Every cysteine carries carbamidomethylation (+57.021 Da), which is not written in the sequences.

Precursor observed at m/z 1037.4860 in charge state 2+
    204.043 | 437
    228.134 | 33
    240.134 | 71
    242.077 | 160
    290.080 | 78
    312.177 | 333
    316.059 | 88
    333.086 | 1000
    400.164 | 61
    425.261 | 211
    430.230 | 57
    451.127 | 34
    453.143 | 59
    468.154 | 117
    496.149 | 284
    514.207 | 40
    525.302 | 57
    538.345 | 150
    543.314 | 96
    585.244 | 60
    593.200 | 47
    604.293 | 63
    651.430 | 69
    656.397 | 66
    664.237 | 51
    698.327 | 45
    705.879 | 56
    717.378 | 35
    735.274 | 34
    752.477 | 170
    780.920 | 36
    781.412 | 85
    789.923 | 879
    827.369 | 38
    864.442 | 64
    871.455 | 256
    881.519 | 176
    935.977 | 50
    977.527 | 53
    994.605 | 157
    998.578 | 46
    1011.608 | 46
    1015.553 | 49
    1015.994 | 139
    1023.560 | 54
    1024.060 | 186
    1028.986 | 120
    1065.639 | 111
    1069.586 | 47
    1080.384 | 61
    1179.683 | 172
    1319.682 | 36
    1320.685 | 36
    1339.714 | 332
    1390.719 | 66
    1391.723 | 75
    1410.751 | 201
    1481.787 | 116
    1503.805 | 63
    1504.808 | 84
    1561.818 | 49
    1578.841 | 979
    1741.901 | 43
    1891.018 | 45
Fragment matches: 204.043: b1, 240.134: int(PAA), 312.177: y2, 333.086: b2, 400.164: int(PAAC), 425.261: y3, 468.154: a3, 496.149: b3, 514.207: int(PAACN), 538.345: y4, 585.244: int(PAACNA), 593.200: b4, 651.430: y5, 664.237: b5, 705.879: y12 2+, 735.274: b6, 752.477: y6, 780.920: y14-H2O 2+, 781.412: y14-NH3 2+, 789.923: y14 2+, 871.455: y15 2+, 881.519: y7, 935.977: y16 2+, 994.605: y8, 1028.986: parent-NH3 2+, 1065.639: y9, 1080.384: b9, 1179.683: y10, 1339.714: y11, 1410.751: y12, 1481.787: y13, 1561.818: y14-NH3, 1578.841: y14, 1741.901: y15
Match: [+43.0058]-CEYPAACNALETLLIHR
Conf.: 0.90
PTMs: carbamylation on the N-terminus; Chemical formula: C88H140N26O28S2; Monoisotopic mass: 2072.9772 Da; Protein: Delta-1-pyrroline-5-carboxylate synthase (ALDH18A1, P54886); Location: 606-622; Organism: Homo sapiens; Precursor neutral mass: 2072.957 Da; Order not shown by the fragments: H16-R17

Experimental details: Source organism: Homo sapiens. The sample: strain: BT-474; material: cultured breast cancer cells; extract: full proteome, hydrophilic strong anion exchange fractionation; fraction: 12. Peptides were generated by digestion with trypsin. How were the ions fragmented? By HCD.